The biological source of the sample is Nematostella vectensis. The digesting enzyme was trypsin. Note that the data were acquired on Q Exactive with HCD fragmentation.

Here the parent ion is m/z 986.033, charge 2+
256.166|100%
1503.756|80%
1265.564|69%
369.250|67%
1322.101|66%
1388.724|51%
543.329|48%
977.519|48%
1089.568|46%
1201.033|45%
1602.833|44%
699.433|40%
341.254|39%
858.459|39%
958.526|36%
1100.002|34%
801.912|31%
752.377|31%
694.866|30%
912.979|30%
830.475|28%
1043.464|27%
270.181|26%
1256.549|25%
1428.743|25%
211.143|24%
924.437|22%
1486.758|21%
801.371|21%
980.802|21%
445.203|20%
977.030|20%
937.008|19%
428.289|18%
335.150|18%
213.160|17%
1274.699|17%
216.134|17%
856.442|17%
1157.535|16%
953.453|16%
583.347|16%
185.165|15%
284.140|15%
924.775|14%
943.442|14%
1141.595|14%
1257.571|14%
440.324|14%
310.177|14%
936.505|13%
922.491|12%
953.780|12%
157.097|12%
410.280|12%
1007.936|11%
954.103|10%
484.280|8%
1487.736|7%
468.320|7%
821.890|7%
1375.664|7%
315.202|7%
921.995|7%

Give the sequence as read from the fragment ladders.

The precursor at m/z 986.033, charge 2+, has a neutral mass of 1970.051 Da.

Here is the y series, read from the C-terminus and starting from water plus a proton (19.018):
y? 543.329: +524.311 = residues left unassigned
y? 699.433: +156.104 = R
y? 830.475: +131.042 = M
y? 958.526: +128.051 = Q
y? 1089.568: +131.042 = M
y? 1274.699: +185.131 = K(+57.02)
y? 1388.724: +114.025 = N
y? 1503.756: +115.032 = D
y? 1602.833: +99.077 = V
Last y ion to MH+: 368.23 = residues left unassigned

With a proton (1.007) as the starting point, the b ladder from the N-terminus reads:
b? 157.097: +156.090 = a gap that may be R, or G + V (this step gives no order)
b? 256.166: +99.069 = V
b? 369.250: +113.084 = L/I
b? 468.320: +99.070 = V
b? 583.347: +115.027 = D
b? 1141.595: +558.248 = residues left unassigned
b? 1428.743: +287.148 = a gap that may be M + R (this step gives no order)
From: last b ion; to: whole peptide (MH+ - H2O); difference: 524.31 = residues left unassigned

From these steps alone: {156.090}VLVDNK(+57.02)MQMR{524.311}. L stands for leucine or isoleucine, which have the same mass.

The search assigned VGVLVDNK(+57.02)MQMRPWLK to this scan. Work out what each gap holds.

Gap 156.090 -> VG (156.090)
Gap 524.311 -> PWLK (524.311)
Peptide mass: 1970.059 Da (calculated).

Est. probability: 90%
Fragment annotation: 157.097 -> b2; 185.165 -> internal VL-CO; 213.160 -> internal VL; 256.166 -> b3; 270.181 -> internal GVL; 284.140 -> internal PW; 341.254 -> a4; 369.250 -> b4; 440.324 -> a5; 468.320 -> b5; 543.329 -> y4; 583.347 -> b6; 694.866 -> y10 2+; 699.433 -> y5; 752.377 -> y11 2+; 801.912 -> y12 2+; 830.475 -> y6; 856.442 -> b14 2+; 858.459 -> y13 2+; 912.979 -> b15 2+; 936.505 -> y15 2+; 937.008 -> y15 2+ isotope; 958.526 -> y7; 977.030 -> p-H2O 2+; 977.519 -> p-NH3 2+; 1089.568 -> y8; 1141.595 -> b10; 1274.699 -> y9; 1388.724 -> y10; 1428.743 -> b12; 1486.758 -> y11-NH3; 1503.756 -> y11; 1602.833 -> y12